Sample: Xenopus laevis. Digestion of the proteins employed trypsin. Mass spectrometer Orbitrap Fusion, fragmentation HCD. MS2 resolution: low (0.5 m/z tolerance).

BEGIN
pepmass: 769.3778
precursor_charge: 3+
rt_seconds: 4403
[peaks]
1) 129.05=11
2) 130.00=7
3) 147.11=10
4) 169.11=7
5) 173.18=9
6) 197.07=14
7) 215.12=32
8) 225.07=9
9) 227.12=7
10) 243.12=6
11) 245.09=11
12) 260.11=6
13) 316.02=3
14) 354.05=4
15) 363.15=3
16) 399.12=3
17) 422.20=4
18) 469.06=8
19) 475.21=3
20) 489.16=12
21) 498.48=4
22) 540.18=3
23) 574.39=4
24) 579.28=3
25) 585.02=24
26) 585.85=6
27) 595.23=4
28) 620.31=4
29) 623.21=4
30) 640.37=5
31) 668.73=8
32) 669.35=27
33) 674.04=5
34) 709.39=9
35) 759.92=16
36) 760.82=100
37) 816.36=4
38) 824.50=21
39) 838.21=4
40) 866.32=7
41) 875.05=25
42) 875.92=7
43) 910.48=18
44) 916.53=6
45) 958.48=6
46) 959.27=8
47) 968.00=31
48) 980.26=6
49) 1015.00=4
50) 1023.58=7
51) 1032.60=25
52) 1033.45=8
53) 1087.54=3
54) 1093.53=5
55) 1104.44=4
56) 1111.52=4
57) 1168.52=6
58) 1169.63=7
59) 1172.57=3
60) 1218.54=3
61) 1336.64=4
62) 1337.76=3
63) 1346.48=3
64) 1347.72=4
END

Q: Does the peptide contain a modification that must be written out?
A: No, none.

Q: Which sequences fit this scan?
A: ELEDATETAEIMNREVNTLK - 0.99

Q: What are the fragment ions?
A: 147.11 -> y1; 260.11 -> y2; 475.21 -> y4; 574.39 -> y5; 1104.44 -> y9; 674.04 -> y11++; 709.39 -> y12++; 759.92 -> y13++; 824.50 -> y14++; 875.05 -> y15++; 910.48 -> y16++; 968.00 -> y17++; 1032.60 -> y18++; 243.12 -> b2; 916.53 -> b16++; 129.05 -> y1-H2O; 1087.54 -> y9-NH3; 225.07 -> b2-H2O; 540.18 -> b5-H2O; 215.12 -> a2

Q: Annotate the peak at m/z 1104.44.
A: It is y9 at m/z 1104.44: the last 9 residues (MNREVNTLK), charge 1+.

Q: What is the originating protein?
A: Myosin-9 (myh9.L, O93522), residues 1899 to 1918 (not unique: other genes encoding it, 1).

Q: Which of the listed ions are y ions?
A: y1, y2, y4, y5, y9, y11, y12, y13, y14, y15, y16, y17 and y18.

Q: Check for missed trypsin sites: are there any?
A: 1, on the C-terminal side of R14.